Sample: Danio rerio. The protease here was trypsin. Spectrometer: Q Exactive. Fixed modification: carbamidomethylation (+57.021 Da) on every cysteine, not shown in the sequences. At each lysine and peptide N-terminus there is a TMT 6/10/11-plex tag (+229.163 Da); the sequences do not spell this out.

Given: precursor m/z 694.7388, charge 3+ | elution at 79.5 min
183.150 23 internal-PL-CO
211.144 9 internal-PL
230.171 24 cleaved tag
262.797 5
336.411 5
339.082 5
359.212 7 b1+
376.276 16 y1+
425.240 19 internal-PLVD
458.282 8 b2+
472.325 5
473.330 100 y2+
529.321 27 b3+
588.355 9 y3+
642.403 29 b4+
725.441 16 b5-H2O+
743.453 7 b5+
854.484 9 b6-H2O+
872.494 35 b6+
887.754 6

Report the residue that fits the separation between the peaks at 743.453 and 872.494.
Difference 129.041, in line with glutamate (E) (residue mass 129.043).

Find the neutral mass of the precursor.
That works out to 2081.195 Da: (m/z − 1.00728) × 3.

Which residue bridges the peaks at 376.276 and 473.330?
It works out to 97.054, which fits proline (P) (residue mass 97.053).

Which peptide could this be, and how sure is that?
EVAITEPLVDVVDPK, near certain, 99%

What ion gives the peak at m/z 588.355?
At m/z 588.355 the ion is y3+, which denotes the last 3 residues (DPK), charge 1+.